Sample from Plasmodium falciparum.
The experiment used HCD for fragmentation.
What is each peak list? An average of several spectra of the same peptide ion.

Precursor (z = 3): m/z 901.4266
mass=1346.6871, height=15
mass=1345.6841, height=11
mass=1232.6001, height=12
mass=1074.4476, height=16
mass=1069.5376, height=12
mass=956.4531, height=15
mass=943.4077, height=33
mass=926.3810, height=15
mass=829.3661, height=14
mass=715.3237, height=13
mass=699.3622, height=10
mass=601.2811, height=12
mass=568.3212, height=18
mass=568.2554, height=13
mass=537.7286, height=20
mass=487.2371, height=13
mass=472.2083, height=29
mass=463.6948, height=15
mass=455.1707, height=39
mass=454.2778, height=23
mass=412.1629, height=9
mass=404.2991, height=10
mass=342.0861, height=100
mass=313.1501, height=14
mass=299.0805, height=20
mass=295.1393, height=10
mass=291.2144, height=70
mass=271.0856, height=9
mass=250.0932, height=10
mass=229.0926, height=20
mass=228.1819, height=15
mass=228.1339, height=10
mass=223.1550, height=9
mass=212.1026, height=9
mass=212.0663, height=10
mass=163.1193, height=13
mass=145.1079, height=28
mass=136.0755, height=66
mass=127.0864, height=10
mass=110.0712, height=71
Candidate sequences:
- (+144.10)-NNNNNNNMYIPTNLNNMNYK(+144.10) (0.99)
Ions assigned:
291.2144 → y1
454.2778 → y2
568.3212 → y3
699.3622 → y4
487.2371 → b3
601.2811 → b4
715.3237 → b5
829.3661 → b6
943.4077 → b7
1074.4476 → b8
926.3810 → b7-NH3
295.1393 → internal PTN-H2O
313.1501 → internal PTN
136.0755 → Imm-Y
145.1079 → intact tag